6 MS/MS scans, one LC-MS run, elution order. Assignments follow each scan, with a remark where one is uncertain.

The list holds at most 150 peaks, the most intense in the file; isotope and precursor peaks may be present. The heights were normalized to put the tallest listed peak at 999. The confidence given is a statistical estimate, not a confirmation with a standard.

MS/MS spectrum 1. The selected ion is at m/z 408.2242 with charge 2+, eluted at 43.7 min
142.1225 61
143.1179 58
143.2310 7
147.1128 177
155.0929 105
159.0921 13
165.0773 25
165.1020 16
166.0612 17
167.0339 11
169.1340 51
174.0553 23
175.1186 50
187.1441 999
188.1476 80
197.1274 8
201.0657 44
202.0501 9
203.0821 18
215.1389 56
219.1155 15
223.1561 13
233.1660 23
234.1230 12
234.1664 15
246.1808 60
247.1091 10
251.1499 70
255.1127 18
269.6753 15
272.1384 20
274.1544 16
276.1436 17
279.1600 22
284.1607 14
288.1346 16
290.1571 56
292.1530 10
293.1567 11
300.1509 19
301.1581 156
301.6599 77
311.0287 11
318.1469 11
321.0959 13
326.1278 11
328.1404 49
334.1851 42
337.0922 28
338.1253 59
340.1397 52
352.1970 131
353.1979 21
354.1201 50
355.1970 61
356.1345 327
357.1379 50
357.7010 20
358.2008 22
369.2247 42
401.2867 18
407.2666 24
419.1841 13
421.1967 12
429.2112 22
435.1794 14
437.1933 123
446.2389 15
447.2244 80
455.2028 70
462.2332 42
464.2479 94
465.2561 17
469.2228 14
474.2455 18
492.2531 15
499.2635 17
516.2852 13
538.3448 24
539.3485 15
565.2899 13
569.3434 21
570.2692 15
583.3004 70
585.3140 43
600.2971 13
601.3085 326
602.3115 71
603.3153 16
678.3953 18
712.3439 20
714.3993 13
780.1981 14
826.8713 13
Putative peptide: no reliable match

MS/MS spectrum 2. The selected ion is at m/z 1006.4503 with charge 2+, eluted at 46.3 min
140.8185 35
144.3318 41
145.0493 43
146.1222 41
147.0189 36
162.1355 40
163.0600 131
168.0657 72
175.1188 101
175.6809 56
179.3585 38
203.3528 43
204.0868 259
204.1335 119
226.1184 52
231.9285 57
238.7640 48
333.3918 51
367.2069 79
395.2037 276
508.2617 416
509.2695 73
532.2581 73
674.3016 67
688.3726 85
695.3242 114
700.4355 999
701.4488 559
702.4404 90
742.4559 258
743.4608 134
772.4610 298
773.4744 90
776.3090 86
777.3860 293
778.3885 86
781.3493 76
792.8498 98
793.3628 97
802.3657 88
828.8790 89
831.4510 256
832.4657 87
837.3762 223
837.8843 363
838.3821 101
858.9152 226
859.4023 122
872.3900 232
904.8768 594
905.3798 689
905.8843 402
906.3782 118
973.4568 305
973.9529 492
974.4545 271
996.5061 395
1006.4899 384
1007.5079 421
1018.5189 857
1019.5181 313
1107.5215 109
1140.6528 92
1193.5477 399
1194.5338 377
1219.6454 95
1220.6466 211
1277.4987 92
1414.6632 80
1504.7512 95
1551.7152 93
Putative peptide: no reliable match

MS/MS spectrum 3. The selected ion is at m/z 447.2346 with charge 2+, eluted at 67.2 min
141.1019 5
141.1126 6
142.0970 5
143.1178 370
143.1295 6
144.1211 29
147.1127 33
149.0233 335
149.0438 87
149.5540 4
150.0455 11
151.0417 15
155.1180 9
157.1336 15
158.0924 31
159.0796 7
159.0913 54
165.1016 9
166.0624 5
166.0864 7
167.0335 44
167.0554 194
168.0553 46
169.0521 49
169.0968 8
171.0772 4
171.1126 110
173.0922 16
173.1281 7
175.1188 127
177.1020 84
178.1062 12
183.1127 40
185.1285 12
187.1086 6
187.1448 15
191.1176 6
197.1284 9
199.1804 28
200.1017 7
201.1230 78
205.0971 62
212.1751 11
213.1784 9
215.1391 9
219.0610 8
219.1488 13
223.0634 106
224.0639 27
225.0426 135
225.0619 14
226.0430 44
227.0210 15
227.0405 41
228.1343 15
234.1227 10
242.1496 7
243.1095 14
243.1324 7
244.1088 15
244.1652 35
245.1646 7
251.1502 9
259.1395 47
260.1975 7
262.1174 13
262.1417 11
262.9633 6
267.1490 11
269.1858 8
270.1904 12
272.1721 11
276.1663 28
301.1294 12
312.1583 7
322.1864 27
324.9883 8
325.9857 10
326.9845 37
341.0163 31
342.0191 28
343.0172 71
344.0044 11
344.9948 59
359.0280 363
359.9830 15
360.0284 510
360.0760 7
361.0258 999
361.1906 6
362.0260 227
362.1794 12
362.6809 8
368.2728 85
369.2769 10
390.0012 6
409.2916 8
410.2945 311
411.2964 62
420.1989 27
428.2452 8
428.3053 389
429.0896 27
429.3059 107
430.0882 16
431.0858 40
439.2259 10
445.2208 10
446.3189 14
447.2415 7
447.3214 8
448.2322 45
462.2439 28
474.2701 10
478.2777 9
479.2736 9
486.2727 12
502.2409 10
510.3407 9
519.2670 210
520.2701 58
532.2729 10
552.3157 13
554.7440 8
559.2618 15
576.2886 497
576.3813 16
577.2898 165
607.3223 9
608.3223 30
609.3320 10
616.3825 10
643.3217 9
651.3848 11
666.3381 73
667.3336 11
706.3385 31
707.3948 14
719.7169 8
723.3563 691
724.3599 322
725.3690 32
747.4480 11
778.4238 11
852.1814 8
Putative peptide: AVFGGWTR 95%
Source protein: Patatin-like phospholipase domain containing 6 (Pnpla6, M0R715); Residues the ladder does not order: A1-V2
Ions assigned:
mz,ion
143.1178,a2
144.1211,a2 iso1
158.0924,y1-NH3
159.0913,imm W
171.1126,b2
175.1188,y1
259.1395,y2-NH3
262.1174,internal FGG
276.1663,y2
301.1294,internal GGW
362.1794,y6 2+
362.6809,y6 2+ iso1
445.2208,y3-NH3
462.2439,y3
502.2409,y4-NH3
519.2670,y4
520.2701,y4 iso1
559.2618,y5-NH3
576.2886,y5
577.2898,y5 iso1
723.3563,y6
724.3599,y6 iso1
725.3690,y6 iso2

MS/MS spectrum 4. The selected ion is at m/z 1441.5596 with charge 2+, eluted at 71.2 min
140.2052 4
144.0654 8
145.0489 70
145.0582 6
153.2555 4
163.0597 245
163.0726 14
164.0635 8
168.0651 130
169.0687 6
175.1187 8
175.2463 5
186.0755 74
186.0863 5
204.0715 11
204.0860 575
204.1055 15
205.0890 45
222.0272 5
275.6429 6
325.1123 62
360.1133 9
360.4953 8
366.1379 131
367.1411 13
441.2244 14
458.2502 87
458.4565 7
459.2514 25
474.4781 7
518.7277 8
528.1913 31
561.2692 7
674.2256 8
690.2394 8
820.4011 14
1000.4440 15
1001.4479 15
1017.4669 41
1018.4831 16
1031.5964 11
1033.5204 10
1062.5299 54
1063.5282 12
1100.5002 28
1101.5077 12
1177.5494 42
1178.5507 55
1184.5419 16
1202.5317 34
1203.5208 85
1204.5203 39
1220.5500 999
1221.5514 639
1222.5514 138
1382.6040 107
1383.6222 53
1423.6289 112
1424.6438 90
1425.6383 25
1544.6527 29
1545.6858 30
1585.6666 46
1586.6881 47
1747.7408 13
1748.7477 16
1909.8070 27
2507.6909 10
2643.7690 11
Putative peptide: no reliable match

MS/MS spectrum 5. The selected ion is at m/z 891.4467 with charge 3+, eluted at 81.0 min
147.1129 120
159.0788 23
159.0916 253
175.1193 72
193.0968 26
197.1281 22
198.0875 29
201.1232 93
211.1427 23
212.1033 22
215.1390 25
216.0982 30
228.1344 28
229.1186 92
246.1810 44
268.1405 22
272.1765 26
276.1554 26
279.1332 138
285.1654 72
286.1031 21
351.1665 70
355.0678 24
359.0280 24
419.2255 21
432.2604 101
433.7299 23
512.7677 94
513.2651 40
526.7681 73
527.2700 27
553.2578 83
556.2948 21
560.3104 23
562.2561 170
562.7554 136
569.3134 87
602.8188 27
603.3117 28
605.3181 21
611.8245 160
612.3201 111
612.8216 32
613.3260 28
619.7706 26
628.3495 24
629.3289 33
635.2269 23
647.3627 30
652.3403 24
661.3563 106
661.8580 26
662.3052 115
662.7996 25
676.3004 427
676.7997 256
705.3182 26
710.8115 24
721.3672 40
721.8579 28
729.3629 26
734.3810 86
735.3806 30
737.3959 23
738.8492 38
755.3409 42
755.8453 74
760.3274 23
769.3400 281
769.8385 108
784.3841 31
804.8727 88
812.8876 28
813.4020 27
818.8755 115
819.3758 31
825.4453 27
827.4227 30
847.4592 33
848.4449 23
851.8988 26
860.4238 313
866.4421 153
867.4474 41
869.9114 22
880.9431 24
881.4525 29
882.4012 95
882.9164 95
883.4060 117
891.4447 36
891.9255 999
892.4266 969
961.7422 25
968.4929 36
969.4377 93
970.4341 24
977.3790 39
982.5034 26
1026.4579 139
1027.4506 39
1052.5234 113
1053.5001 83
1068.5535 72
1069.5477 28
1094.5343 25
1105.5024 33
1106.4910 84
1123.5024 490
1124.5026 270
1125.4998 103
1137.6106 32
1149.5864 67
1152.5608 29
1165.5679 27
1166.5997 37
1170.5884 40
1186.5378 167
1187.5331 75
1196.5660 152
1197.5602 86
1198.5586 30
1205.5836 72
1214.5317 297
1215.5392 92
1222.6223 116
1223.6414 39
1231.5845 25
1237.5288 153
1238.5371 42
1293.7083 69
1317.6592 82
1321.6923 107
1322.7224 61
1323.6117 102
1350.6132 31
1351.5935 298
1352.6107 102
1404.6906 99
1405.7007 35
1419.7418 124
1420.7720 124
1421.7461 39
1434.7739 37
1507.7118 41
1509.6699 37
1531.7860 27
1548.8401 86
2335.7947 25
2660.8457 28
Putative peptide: QRPGQAVEWIGVINPESGGTDYNGK 70%
Ions assigned:
mz,ion
147.1129,y1
159.0916,imm W
198.0875,internal GGT-H2O
216.0982,internal GGT
268.1405,b2-NH3
285.1654,b2
433.7299,b8 2+
526.7681,b9 2+
527.2700,b9 2+ iso1
602.8188,b11-H2O 2+
603.3117,b11-NH3 2+
611.8245,b11 2+
619.7706,y12 2+
652.3403,b12-H2O 2+
661.3563,b12 2+
661.8580,b12 2+ iso1
676.3004,y13 2+
676.7997,y13 2+ iso1
737.3959,b7
848.4449,b8-H2O
866.4421,b8
867.4474,b8 iso1
1052.5234,b9
1053.5001,y20 2+
1106.4910,y11-H2O
1205.5836,b11-NH3
1222.6223,b11
1293.7083,a12
1321.6923,b12
1351.5935,y13
1434.7739,b13
1507.7118,y15
1531.7860,b14-NH3
1548.8401,b14

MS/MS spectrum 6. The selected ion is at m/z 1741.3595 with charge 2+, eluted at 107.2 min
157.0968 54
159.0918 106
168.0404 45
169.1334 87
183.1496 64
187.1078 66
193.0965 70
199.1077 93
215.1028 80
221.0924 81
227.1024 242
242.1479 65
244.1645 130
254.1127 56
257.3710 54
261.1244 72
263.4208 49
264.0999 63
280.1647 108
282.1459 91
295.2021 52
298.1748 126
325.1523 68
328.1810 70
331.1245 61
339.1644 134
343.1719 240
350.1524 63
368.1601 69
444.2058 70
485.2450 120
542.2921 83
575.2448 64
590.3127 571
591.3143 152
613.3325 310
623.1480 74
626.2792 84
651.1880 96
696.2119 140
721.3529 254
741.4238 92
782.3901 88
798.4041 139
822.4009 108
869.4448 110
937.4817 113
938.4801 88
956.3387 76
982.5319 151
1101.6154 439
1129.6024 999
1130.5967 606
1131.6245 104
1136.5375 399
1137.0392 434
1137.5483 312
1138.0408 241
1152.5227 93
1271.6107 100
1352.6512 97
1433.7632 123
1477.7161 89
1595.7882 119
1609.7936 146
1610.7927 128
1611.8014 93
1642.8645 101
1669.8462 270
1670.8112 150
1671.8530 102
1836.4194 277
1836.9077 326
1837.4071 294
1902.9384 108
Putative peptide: none found

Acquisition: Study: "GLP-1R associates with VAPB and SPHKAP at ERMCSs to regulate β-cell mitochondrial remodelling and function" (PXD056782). The biological material was derived from Rattus norvegicus. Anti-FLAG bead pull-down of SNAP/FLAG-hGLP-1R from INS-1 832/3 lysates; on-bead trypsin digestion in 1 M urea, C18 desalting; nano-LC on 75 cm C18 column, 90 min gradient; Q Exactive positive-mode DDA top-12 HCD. Conditions of this sample: material: beta cell line (insulinoma cells); extract: anti-FLAG co-immunoprecipitate, on-bead tryptic digest. enzyme=trypsin. How were the spectra acquired? On Q Exactive, using HCD.